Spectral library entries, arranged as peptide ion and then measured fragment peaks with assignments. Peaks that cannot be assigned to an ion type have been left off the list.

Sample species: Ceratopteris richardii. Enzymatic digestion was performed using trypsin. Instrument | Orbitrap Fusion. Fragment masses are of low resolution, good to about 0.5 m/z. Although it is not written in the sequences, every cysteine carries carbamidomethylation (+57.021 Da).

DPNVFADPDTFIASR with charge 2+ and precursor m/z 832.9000
    (327.14, 6.5%) b3
    (333.21, 2.6%) y3
    (398.10, 10.5%) a4
    (426.17, 26.2%) b4
    (427.09, 4.6%) b4 13C
    (573.33, 15.9%) b5
    (574.26, 3.0%) b5 13C
    (627.19, 2.1%) b6-NH3
    (644.24, 17.8%) b6
    (645.26, 3.3%) b6 13C
    (670.08, 3.2%) y12^2+
    (726.94, 2.5%) y13^2+
    (742.39, 2.8%) b7-NH3
    (759.29, 21.1%) b7
    (760.38, 4.0%) b7 13C
    (775.40, 3.2%) y14^2+
    (906.45, 46.7%) y8
    (907.38, 14.9%) y8 13C
    (971.44, 1.5%) b9
    (1021.46, 28.1%) y9
    (1022.48, 15.1%) y9 13C
    (1092.51, 38.5%) y10
    (1093.51, 24.6%) y10 13C
    (1219.55, 2.4%) b11
    (1239.59, 100.0%) y11
    (1240.55, 49.0%) y11 13C
    (1332.59, 3.2%) b12
    (1333.69, 1.4%) b12 13C
    (1338.74, 4.3%) y12
    (1339.82, 3.6%) y12 13C
    (1403.62, 1.4%) b13
Match probability: 99%

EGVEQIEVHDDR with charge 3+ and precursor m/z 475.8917
    (268.09, 18.0%) b3-H2O
    (384.08, 11.5%) b7-H2O^2+
    (397.13, 19.6%) b4-H2O
    (442.31, 100.0%) y7^2+
    (506.31, 34.2%) y8^2+
    (570.93, 58.1%) y9^2+
    (620.38, 13.3%) y10^2+
Match probability: 98%

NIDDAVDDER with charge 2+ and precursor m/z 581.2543
    (228.23, 8.6%) b2
    (304.11, 11.6%) y2
    (468.19, 9.9%) y8^2+
    (534.20, 13.0%) y4
    (571.86, 100.0%) p-H2O^2+
    (610.36, 4.9%) b6-H2O
    (704.32, 19.9%) y6
    (934.48, 43.0%) y8
    (935.40, 14.3%) y8 13C
Match probability: 98%

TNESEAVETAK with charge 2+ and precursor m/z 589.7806
    (199.07, 7.4%) b2-NH3
    (216.14, 25.8%) b2
    (319.07, 24.6%) y3
    (327.99, 14.1%) b3-NH3
    (345.09, 36.7%) b3
    (415.02, 14.8%) b4-NH3
    (432.23, 11.3%) b4
    (448.16, 69.6%) y4
    (449.14, 6.7%) y4 13C
    (539.42, 15.5%) y10^2+
    (542.94, 13.3%) b5-H2O
    (547.06, 24.3%) y5
    (580.40, 65.4%) p-H2O^2+
    (618.24, 55.8%) y6
    (619.14, 14.3%) y6 13C
    (632.05, 11.7%) b6
    (713.04, 6.3%) b7-H2O
    (731.17, 18.9%) b7
    (732.18, 7.5%) b7 13C
    (747.15, 53.8%) y7
    (748.10, 14.3%) y7 13C
    (834.24, 100.0%) y8
    (835.20, 30.5%) y8 13C
    (860.14, 6.2%) b8
    (945.29, 13.6%) y9-H2O
    (961.26, 14.8%) b9
    (963.18, 92.9%) y9
    (964.31, 57.9%) y9 13C
Match probability: 99%

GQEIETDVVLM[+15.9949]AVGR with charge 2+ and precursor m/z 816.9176
    (232.26, 16.7%) y2
    (428.21, 20.8%) b4
    (549.03, 35.9%) y5
    (658.27, 18.8%) b6
    (761.36, 33.9%) y7
    (762.55, 17.6%) y7 13C
    (807.91, 100.0%) p-H2O^2+
    (1076.48, 33.7%) y10
    (1084.48, 28.9%) b10
    (1187.50, 25.7%) y11-H2O
    (1205.66, 35.9%) y11
    (1206.59, 32.3%) y11 13C
    (1302.55, 18.9%) b12
    (1401.74, 52.5%) b13
    (1402.70, 35.4%) b13 13C
    (1458.65, 18.8%) b14
Match probability: 99%